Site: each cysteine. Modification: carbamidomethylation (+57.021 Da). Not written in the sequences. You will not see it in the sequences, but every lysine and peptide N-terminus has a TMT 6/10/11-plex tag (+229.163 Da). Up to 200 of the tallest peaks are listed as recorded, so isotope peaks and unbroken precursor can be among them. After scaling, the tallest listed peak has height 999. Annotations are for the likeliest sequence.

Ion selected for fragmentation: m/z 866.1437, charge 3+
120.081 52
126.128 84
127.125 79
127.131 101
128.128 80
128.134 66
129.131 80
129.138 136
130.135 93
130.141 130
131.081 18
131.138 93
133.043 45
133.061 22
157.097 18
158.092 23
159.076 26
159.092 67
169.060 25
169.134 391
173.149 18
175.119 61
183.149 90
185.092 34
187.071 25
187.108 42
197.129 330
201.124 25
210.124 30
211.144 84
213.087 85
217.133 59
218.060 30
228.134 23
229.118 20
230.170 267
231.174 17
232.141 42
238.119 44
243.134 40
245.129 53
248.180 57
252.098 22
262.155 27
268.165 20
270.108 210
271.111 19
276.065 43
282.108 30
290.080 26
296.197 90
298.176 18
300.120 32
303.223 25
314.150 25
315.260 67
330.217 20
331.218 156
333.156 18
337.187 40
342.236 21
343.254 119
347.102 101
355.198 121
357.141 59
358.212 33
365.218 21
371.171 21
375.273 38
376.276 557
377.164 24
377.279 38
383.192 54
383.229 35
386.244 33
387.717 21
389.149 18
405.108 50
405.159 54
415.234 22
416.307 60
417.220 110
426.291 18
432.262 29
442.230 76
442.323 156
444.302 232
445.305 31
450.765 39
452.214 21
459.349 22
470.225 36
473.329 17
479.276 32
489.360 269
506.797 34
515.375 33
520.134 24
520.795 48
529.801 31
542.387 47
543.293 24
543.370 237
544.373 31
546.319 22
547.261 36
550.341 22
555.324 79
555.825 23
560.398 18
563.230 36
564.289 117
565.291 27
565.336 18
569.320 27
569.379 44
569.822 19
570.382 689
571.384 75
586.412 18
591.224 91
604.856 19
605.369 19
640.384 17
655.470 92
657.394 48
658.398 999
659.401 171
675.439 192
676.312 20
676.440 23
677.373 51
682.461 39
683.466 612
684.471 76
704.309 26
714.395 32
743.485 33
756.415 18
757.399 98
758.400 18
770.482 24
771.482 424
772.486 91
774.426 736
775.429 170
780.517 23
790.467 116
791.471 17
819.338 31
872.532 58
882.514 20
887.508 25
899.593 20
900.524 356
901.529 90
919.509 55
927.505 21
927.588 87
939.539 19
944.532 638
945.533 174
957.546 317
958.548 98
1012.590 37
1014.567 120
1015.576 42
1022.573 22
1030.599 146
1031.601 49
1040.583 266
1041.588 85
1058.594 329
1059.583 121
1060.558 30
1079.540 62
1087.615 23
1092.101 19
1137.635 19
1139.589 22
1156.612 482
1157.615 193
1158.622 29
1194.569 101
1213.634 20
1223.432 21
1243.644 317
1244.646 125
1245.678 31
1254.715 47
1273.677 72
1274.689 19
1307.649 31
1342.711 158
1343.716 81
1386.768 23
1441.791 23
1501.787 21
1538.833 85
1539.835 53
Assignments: 120.081 (F immonium); 126.128 (tag reporter); 127.125 (tag reporter); 127.131 (tag reporter); 128.128 (tag reporter); 128.134 (tag reporter); 129.131 (tag reporter); 129.138 (tag reporter); 130.135 (tag reporter); 130.141 (tag reporter); 131.081 (int GT-CO); 131.138 (tag reporter); 157.097 (int SP-CO); 158.092 (y(1)-NH3); 159.076 (int GT); 169.060 (int EG-H2O); 169.134 (int PV-CO); 175.119 (y(1)); 183.149 (int LP-CO); 185.092 (int SP); 187.071 (int EG); 187.108 (int VS); 197.129 (int PV); 201.124 (int DL-CO); 211.144 (int LP); 213.087 (int PD); 229.118 (int DL); 230.170 (tag ion); 231.174 (tag ion 13C); 232.141 (y(2)); 243.134 (int LE); 268.165 (int GLP); 270.108 (int PDG); 271.111 (int PDG 13C); 282.108 (int SPD-H2O); 296.197 (int PVV); 298.176 (int TPV); 300.120 (int SPD); 303.223 (a(1)); 331.218 (b(1)); 333.156 (int FGQ); 355.198 (int GTPV); 357.141 (int SPDG); 358.212 (int PLF); 383.192 (int PDGL); 383.229 (int PVVS); 387.717 (y(7)^2); 415.234 (int PLFG); 416.307 (a(2)); 417.220 (y(4)); 426.291 (b(2)-H2O); 444.302 (b(2)); 445.305 (b(2) 13C); 515.375 (a(3)); 543.293 (int PLFGQ); 543.370 (b(3)); 544.373 (b(3) 13C); 547.261 (y(5)-NH3); 564.289 (y(5)); 565.291 (y(5) 13C); 640.384 (b(4)-H2O); 658.398 (b(4)); 659.401 (b(4) 13C); 677.373 (y(6)); 743.485 (a(5)); 757.399 (y(7)-NH3); 758.400 (y(7)-NH3 13C); 771.482 (b(5)); 772.486 (b(5) 13C); 774.426 (y(7)); 775.429 (y(7) 13C); 872.532 (a(6)); 882.514 (b(6)-H2O); 887.508 (y(8)); 900.524 (b(6)); 901.529 (b(6) 13C); 927.505 (y(9)-NH3); 939.539 (b(7)-H2O); 944.532 (y(9)); 945.533 (y(9) 13C); 957.546 (b(7)); 958.548 (b(7) 13C); 1030.599 (a(8)); 1031.601 (a(8) 13C); 1040.583 (b(8)-H2O); 1041.588 (b(8)-H2O 13C); 1058.594 (b(8)); 1137.635 (b(9)-H2O); 1139.589 (y(11)-NH3); 1156.612 (y(11)); 1157.615 (y(11) 13C); 1158.622 (y(11) 13C2); 1243.644 (y(12)); 1244.646 (y(12) 13C); 1254.715 (b(10)); 1342.711 (y(13)); 1343.716 (y(13) 13C); 1441.791 (y(14)); 1538.833 (y(15)); 1539.835 (y(15) 13C)
Proposed sequence: TIVDLEGTPVVSPDGLPLFGQGR (very strong, 99%)
Chemical formula: C114[13C]4H191N28[15N]O36
Theoretical neutral mass: 2595.4111 Da
Precursor mass error: -0.7 ppm
Matched intensity: 65%
Backbone bonds with an ion: 20 of 22
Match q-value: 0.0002
Precursor neutral mass: 2595.409 Da

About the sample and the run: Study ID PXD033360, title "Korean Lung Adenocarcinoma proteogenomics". Sample from Homo sapiens. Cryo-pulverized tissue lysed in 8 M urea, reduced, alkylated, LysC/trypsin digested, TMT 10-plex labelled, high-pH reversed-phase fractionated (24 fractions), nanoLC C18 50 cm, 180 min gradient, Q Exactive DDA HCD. The peptides result from digestion with trypsin. Tandem mass spectra were obtained on Q Exactive by means of HCD fragmentation.